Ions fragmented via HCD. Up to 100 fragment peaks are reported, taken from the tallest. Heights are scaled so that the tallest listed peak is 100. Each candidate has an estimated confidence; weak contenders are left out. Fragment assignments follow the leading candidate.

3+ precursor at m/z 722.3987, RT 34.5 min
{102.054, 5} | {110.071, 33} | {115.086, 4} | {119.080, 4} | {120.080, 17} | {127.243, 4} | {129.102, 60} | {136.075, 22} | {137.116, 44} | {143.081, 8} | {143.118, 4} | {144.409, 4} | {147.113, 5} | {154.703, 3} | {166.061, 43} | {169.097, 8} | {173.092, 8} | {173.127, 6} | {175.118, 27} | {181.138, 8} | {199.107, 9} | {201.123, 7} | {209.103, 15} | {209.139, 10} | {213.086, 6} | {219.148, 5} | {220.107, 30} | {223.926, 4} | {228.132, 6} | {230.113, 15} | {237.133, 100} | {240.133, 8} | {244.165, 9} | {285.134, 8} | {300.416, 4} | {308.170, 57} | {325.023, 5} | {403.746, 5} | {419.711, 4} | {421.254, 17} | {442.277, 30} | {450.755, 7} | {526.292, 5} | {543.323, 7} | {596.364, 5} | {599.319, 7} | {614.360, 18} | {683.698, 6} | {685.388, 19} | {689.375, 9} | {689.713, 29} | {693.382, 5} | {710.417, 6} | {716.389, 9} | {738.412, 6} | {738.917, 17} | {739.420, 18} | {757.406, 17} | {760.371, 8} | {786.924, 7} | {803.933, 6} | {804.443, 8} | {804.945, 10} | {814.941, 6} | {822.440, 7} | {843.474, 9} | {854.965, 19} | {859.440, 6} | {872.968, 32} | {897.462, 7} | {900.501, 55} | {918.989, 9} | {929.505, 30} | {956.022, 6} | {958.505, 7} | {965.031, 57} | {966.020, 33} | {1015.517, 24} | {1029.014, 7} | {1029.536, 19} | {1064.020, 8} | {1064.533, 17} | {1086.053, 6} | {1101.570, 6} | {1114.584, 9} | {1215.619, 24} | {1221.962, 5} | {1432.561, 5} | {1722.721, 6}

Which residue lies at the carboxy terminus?
That is arginine (R).

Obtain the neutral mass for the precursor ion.
It is 2164.174 Da, since (m/z − 1.00728) × 3 gives that value.

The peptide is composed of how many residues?
It has 20 residues.

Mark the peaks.
175.118 = y1 +R | 843.474 = y7 | 900.501 = y8 +G | 450.755 = y8^2 | 1015.517 = y9 +D | 1114.584 = y10 +V | 786.924 = y14^2 | 872.968 = y16^2 +TA | 929.505 = y17^2 +I | 965.031 = y18^2 +A | 689.375 = y19^3 +H | 237.133 = b2 +VH | 308.170 = b3 +A | 421.254 = b4 +I | 822.440 = b8 | 526.292 = b10^2 +KT | 599.319 = y11-H2O^2 | 956.022 = y18-H2O^2 | 804.443 = b8-H2O | 209.139 = a2 | 716.389 = precursor-H2O^3 | 110.071 = immonium H

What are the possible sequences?
  VHAITATQKTVDGPSGKLWR: 0.99